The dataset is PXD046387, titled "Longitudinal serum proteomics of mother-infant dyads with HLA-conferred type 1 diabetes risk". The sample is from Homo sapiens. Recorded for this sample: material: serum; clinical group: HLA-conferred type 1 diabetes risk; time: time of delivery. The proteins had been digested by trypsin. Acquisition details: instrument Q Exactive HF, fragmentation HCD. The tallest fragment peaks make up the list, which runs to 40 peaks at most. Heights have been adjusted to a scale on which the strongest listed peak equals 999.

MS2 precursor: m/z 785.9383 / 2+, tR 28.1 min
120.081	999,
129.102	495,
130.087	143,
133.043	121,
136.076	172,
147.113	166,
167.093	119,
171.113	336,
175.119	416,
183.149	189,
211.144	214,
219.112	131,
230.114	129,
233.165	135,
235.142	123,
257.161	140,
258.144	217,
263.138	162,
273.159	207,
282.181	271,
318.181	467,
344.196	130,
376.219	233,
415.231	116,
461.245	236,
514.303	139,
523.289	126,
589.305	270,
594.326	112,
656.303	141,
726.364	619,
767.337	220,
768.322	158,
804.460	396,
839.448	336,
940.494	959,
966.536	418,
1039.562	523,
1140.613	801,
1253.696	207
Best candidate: VAFLTVTLHQGGATR [firm, 99%]
Cleavages seen: 10 of 14; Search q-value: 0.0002; Protein: Phosphatidylinositol-glycan-specific phospholipase D (GPLD1, P80108); Residues: 679-693; Species: Homo sapiens; Measured neutral mass: 1569.862 Da
Marked peaks:
mz,ion
120.081,imm F
940.494,y9
1140.613,y11
726.364,y7
1039.562,y10
318.181,b3
175.119,y1
171.113,b2
839.448,y8
589.305,y6
461.245,y5
1253.696,y12
514.303,b5-18
219.112,int. AF
230.114,int. GAT
Probably co-isolated: KGDTFSC(cam)M(ox)VGHEALPLAFTQK (3+, m/z 785.05): y1 147.113, y3 376.219, y4 523.289, y5 594.326, y7 804.460